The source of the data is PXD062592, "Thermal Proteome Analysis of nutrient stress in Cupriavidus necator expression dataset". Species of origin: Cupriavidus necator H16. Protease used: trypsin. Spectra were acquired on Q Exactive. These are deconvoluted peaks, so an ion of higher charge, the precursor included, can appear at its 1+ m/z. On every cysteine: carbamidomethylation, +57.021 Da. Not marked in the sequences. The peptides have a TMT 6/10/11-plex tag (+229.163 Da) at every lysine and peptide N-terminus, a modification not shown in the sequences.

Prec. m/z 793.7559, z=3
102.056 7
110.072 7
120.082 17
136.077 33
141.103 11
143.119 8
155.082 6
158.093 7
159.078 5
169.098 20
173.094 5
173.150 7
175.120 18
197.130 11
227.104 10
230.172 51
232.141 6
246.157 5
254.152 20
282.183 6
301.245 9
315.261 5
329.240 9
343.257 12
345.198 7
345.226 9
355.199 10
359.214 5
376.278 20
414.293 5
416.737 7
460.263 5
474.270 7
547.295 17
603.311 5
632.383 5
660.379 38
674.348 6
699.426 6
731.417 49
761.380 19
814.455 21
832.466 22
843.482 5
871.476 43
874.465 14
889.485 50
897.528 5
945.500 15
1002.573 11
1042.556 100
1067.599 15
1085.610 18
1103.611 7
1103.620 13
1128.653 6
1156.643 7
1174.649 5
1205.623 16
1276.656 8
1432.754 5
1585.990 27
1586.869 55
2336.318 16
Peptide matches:
#1 ETSLATGLTAYPALSAEEIGR: confident
Modified residues: only the fixed ones
Monoisotopic mass: 2378.2532 Da
Explained intensity: 68%
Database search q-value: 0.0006
Species: Cupriavidus necator
Order not fixed by the main ion series: none
Matched peaks: E immonium = 102.056, Y immonium = 136.077, internal PA-CO = 141.103, internal AT-H2O = 155.082, y1-NH3 = 158.093, internal TG = 159.078, internal PA = 169.098, internal AT = 173.094, y1 = 175.120, intact tag = 230.172, y2 = 232.141, internal PAL = 282.183, y3 = 345.226, b1 = 359.214, b2 = 460.263, y4 = 474.270, b3 = 547.295, y5 = 603.311, a4 = 632.383, b4 = 660.379, y6 = 674.348, b5 = 731.417, y7 = 761.380, b6-H2O = 814.455, b6 = 832.466, b7-H2O = 871.476, y8 = 874.465, b7 = 889.485, y9 = 945.500, b8 = 1002.573, y10 = 1042.556, b9-H2O = 1085.610, b9 = 1103.611, b10-H2O = 1156.643, b10 = 1174.649, y11 = 1205.623, y12 = 1276.656